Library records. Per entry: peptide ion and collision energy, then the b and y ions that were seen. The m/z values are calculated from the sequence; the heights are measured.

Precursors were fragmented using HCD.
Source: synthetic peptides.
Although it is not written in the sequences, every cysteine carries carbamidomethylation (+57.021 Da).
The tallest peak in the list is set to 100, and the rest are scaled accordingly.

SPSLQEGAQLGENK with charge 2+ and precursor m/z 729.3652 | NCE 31
147.1128	22	y1
185.0921	63	b2
261.1557	48	y2
272.1241	62	b3
385.2082	24	b4
390.1983	10	y3
447.2198	77	y4
513.2667	25	b5
560.3038	37	y5
593.8068	8	y11++
642.3093	28	b6
685.8492	47	y13++
688.3624	23	y6
699.3308	7	b7
759.3995	17	y7
770.3679	11	b8
816.4210	100	y8
898.4265	18	b9
945.4636	91	y9
1011.5106	8	b10
1073.5222	70	y10
1186.6062	34	y11
1197.5746	6	b12
1273.6383	42	y12

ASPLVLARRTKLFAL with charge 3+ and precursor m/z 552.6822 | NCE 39
132.1019	26	y1
159.0764	24	b2
203.1390	10	y2
256.1292	1	b3
350.2074	1	y3
369.2133	1	b4
463.2915	1	y4
502.8218	1	y8++
538.3404	2	y9++
591.3865	2	y5
594.8824	6	y10++
597.3775	2	b11++
644.4166	35	y11++
653.9195	1	b12++
692.4341	9	y6
700.9586	36	y12++
727.4537	10	b13++
749.4850	100	y13++
762.9723	3	b14++
793.0010	11	y14++
808.5040	2	b8

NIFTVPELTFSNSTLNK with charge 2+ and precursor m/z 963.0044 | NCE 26
147.1128	1	y1
228.1343	19	b2
261.1557	2	y2
374.2398	1	y3
375.2027	10	b3
475.2875	1	y4
476.2504	13	b4
562.3195	1	y5
575.3188	4	b5
675.8486	9	y12++
676.3624	8	y6
725.3828	2	y13++
763.3945	3	y7
910.4629	3	y8
1011.5106	5	y9
1124.5946	3	y10
1253.6372	1	y11
1350.6899	100	y12
1449.7584	7	y13
1550.8060	5	y14
1697.8745	4	y15